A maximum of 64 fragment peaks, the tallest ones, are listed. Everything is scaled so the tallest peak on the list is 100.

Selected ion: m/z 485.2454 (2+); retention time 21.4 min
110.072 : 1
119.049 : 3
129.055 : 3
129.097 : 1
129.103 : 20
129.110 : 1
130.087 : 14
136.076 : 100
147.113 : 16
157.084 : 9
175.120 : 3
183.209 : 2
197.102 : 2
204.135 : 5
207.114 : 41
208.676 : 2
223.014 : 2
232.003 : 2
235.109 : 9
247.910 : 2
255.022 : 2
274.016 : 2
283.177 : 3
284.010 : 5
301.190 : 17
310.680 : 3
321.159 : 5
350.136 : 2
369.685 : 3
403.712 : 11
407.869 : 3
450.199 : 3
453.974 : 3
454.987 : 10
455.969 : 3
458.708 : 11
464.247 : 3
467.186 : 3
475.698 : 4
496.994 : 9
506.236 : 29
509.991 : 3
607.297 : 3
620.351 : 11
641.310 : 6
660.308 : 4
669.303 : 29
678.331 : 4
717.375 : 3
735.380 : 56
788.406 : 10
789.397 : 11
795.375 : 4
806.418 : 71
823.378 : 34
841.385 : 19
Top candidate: YADRYPGK (99%)
Molecular formula: C44H64N12O13
Mass error: +4.8 ppm
Explained intensity: 79%
From protein: Pancreatic triacylglycerol lipase (PNLIP, P16233)
Location: 327-334
Fragment matches: 147.113: y1 | 204.135: y2 | 301.190: y3 | 464.247: y4 | 620.351: y5 | 310.680: y5^2 | 735.380: y6 | 806.418: y7 | 403.712: y7^2 | 235.109: b2 | 350.136: b3 | 506.236: b4 | 669.303: b5 | 823.378: b7 | 129.103: y1-18 | 130.087: y1-17 | 283.177: y3-18 | 717.375: y6-18 | 788.406: y7-18 | 789.397: y7-17 | 207.114: a2 | 641.310: a5 | 795.375: a7 | 136.076: imm(Y)

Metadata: The origin of the sample is Homo sapiens. Fragment ions were generated by HCD.